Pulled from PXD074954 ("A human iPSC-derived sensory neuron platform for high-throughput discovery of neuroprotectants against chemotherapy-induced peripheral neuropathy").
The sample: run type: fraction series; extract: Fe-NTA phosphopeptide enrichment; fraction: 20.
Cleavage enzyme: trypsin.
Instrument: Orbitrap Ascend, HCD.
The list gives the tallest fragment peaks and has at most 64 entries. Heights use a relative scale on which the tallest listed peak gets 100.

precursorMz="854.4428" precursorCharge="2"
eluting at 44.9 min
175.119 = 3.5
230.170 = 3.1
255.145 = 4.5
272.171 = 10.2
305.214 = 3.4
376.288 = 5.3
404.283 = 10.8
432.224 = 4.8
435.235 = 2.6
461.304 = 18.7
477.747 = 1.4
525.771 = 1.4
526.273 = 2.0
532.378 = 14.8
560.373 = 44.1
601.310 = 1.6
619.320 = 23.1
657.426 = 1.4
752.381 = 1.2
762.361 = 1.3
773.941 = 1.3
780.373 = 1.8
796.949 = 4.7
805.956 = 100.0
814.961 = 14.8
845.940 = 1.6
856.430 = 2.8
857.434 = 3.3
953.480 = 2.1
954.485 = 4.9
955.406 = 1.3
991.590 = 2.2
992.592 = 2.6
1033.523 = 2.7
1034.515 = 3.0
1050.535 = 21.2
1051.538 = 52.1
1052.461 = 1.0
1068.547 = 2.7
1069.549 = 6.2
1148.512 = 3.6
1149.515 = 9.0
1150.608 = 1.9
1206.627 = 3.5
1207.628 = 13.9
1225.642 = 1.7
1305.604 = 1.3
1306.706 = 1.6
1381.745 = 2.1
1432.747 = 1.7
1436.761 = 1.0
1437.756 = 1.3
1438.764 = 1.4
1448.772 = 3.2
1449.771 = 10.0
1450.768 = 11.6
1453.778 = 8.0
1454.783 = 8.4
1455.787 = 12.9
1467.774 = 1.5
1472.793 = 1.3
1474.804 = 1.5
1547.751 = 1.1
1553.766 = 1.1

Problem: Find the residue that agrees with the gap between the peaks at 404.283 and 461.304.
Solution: They sit 57.021 apart, and that matches glycine (G) (residue mass 57.021).

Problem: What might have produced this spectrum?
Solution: (+304.21)-VGVPPPAS(+79.97)PSYPR (prob. 99%)

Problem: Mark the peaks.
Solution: 175.12 (y1), 272.17 (y2), 435.24 (y3), 619.32 (y5), 1148.51 (y10), 404.28 (b1), 461.30 (b2), 560.37 (b3), 657.43 (b4), 255.15 (y2-NH3), 601.31 (y5-H2O), 856.43 (y8-H3PO4), 953.48 (y9-H3PO4), 1050.54 (y10-H3PO4), 525.77 (y10-H3PO4++), 1206.63 (y12-H3PO4), 991.59 (b8-H3PO4), 376.29 (a1), 532.38 (a3), 305.21 (whole tag), 992.59 (b8-H3PO4 M+1)

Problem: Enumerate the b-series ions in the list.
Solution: b1, b2, b3 and b4.

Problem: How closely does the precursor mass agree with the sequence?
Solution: m/z calculated: 854.4432. Resulting error: -0.4 ppm.